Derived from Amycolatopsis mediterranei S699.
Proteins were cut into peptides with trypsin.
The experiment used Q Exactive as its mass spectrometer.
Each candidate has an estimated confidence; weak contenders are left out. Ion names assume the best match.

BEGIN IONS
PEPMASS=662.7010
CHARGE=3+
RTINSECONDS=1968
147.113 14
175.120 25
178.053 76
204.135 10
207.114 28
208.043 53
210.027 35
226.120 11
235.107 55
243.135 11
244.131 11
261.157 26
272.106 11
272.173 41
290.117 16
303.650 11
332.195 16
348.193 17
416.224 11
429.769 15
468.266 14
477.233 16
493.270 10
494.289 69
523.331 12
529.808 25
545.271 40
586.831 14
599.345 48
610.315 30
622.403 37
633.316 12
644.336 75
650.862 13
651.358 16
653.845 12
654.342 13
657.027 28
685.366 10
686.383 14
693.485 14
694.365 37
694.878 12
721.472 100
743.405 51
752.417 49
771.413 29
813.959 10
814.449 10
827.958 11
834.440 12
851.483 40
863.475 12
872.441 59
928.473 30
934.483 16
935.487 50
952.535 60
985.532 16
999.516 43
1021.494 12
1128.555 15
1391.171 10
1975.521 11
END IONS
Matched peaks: b7 (721.472), b9++ (494.289), y6 (599.345), y10 (999.516), b13++ (694.365), b6 (622.403), y9 (928.473), b15++ (771.413), p-NH3+++ (657.027), y2 (261.157), b10++ (529.808), b12++ isotope (651.358), y3 (332.195), y11 (1128.555), b8++ (429.769), b11++ (586.831), y7 (686.383), y1 (147.113), b12++ (650.862), b5 (523.331), b17++ (863.475), y12++ (633.316), y2-NH3 (244.131), b16++ (827.958), y8 (814.449), b13-H2O++ (685.366)
Proposed peptide: GRVPIVVHEANQSPGLANK
Certainty: 0.99
Molecular formula: C86H144N28O26 | Intensity explained: 39% | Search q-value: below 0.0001 | Taxon: Amycolatopsis mediterranei | Precursor neutral mass: 1985.081 Da | Order taken from the database: G1-I5, P14-G15